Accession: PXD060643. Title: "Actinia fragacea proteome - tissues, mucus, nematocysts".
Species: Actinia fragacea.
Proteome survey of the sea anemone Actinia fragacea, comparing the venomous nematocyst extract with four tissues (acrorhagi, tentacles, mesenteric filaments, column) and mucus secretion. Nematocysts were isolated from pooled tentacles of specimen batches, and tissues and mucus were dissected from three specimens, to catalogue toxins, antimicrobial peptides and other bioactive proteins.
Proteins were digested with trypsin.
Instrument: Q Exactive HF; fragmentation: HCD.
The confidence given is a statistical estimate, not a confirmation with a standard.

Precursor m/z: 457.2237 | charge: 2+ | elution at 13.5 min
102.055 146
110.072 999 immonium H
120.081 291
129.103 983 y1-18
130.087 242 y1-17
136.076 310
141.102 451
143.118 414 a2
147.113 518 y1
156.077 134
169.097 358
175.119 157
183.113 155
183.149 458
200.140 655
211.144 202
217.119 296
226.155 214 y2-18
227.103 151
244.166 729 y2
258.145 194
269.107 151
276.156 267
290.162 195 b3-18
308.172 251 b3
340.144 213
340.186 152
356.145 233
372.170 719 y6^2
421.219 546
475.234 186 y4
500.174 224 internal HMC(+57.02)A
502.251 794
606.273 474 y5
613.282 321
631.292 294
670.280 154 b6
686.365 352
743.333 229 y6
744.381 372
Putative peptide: GLHMC(+57.02)APK
ID confidence: 0.99
Not ruled out: none
Modifications: carbamidomethylation on C5
Molecular formula: C38H64N12O10S2
Precursor error: +2.0 ppm
Matched intensity: 46%
Bonds covered: 5 of 7
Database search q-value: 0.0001
Protein: Uncharacterized protein LOC116296194 (LOC116296194, A0A6P8HUF2)
Protein positions: 47-54
Order taken from the database: G1-L2, C5-A6